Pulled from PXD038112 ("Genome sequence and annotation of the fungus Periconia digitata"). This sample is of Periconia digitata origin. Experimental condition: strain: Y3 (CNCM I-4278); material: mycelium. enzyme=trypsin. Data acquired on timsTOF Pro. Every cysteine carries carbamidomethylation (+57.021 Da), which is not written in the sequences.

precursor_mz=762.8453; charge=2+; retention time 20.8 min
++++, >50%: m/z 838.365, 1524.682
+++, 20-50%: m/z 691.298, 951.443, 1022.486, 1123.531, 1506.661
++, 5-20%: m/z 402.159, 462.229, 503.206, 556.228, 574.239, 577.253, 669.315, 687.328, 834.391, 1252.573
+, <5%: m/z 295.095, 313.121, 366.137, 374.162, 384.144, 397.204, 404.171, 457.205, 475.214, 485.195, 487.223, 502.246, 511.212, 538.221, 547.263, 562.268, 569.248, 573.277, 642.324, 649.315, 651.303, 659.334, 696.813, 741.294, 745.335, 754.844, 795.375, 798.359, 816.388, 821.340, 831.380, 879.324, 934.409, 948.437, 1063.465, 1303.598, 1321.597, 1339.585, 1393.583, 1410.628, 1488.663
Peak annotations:
462.229: y4
577.253: y5 +D
691.298: y6 +N
838.365: y7 +F
951.443: y8 +L
1022.486: y9 +A
1123.531: y10 +T
562.268: y10^2
1252.573: y11 +E
1410.628: y13 +AS
402.159: b5
503.206: b6 +T
574.239: b7 +A
687.328: b8 +L
834.391: b9 +F
948.437: b10 +N
1063.465: b11 +D
821.340: y7-NH3
934.409: y8-NH3
1321.597: y12-H2O
696.813: y13-H2O^2
384.144: b5-H2O
485.195: b6-H2O
556.228: b7-H2O
669.315: b8-H2O
816.388: b9-H2O
374.162: a5
475.214: a6
659.334: a8
1524.682: precursor
Peptide: GGASETALFNDGTER
Chance of being right: 99%
Mods: none
Formula: C62H97N19O26
Precursor error: -6.0 ppm
Intensity explained: 86%
Backbone bonds with an ion: 9 of 14
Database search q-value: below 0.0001
Species: Periconia digitata
Precursor neutral mass: 1523.676 Da